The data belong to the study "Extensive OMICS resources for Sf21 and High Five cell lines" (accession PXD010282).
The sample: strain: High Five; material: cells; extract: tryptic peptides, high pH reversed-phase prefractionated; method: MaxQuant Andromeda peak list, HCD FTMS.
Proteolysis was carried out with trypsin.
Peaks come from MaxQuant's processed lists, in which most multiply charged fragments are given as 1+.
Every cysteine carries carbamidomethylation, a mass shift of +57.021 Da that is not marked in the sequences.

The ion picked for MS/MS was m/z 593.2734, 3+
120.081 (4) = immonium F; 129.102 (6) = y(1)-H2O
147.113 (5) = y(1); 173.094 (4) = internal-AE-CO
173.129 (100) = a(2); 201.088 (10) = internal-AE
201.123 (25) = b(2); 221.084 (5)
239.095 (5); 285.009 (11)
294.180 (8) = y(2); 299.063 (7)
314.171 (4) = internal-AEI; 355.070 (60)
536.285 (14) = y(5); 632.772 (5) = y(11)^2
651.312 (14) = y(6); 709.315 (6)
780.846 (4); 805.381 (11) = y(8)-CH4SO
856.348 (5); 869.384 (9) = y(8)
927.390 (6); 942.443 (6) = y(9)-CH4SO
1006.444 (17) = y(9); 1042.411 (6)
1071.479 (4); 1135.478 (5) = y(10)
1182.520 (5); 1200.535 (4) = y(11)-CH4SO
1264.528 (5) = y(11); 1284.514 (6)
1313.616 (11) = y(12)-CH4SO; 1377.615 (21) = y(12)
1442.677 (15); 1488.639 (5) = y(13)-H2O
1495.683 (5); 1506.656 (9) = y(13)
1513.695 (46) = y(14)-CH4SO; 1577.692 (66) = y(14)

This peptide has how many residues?
Residues: 16.

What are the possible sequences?
TVAEIEEHM[+15.9949]AN[+0.9840]GANFK - 99%

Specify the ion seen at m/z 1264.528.
m/z 1264.528 represents y(11), namely the last 11 residues (EEHMANGANFK), charge 1+.

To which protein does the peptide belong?
Xaa-Pro dipeptidase (LOC118267840, A0A9R0DP04, Spodoptera frugiperda), residues 523 to 538 (shared; other genes: 1).

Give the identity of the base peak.
The ion a(2) gives the peak at m/z 173.129; it corresponds to the first 2 residues (TV), charge 1+, minus CO.

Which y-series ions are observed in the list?
y1, y2, y5, y6, y8, y9, y10, y11, y12, y13 and y14.